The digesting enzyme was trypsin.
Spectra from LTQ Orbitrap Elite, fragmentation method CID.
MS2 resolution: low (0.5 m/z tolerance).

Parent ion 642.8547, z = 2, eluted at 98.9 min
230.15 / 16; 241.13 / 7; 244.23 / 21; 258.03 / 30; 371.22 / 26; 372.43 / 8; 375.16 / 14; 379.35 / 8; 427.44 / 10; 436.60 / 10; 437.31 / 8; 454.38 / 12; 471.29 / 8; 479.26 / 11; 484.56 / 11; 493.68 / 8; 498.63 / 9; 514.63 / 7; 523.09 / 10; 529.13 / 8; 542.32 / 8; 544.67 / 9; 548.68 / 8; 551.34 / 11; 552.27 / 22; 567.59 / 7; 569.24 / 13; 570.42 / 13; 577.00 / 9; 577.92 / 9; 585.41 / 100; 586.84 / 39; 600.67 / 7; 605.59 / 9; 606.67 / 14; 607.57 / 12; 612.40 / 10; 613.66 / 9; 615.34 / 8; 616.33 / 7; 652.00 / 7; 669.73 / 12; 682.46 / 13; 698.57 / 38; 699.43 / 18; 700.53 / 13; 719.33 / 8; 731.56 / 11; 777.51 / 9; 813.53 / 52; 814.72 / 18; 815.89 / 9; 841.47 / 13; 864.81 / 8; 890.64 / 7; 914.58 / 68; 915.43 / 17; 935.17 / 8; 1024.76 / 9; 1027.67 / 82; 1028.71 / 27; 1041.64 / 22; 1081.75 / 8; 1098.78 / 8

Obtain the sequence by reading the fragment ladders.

From precursor m/z 642.8547 and charge 2+, the neutral mass comes to 1283.695 Da.

y series, read from the C-terminus, starting from water plus a proton (19.018):
y2 244.23: +225.21 = tentatively K/Q + P, order unknown
y3 375.16: +130.93 = M
y5 585.41: +210.25 = tentatively L/I + P, order unknown
y6 698.57: +113.16 = L/I
y7 813.53: +114.96 = D
y8 914.58: +101.05 = T
y9 1027.67: +113.09 = L/I
y10 1098.78: +71.11 = A
Subtracting the last y ion from MH+: 185.92 = W

b series | from N-terminus | start H+ (1.007):
b ion 371.22: +370.21 = an unread stretch
b ion 1041.64: +670.42 = an unread stretch
Remainder from the last b ion to MH+ minus water: 225.05 = tentatively K/Q + P, order unknown

That gives WALTDL[210.25]M[225.21]; these steps do not settle the rest. Leu and Ile weigh the same, so both are written L.

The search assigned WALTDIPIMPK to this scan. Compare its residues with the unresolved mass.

PI weighs 210.137, for the gap of 210.25.
PK weighs 225.148, for the gap of 225.21.
Calculated mass 1283.695 Da; observed 1283.695 Da.

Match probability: 0.99
Assignments:
- a2, 230.15
- b2-NH3, 241.13
- y2, 244.23
- b3, 371.22
- y3, 375.16
- b4-H2O, 454.38
- y4-NH3, 471.29
- y9 2+, 514.63
- b5-H2O, 569.24
- y5, 585.41
- b6-H2O, 682.46
- y6, 698.57
- y6 iso1, 699.43
- y7, 813.53
- y7 iso1, 814.72
- y8, 914.58
- y8 iso1, 915.43
- y9, 1027.67
- y9 iso1, 1028.71
- b9, 1041.64
- y10, 1098.78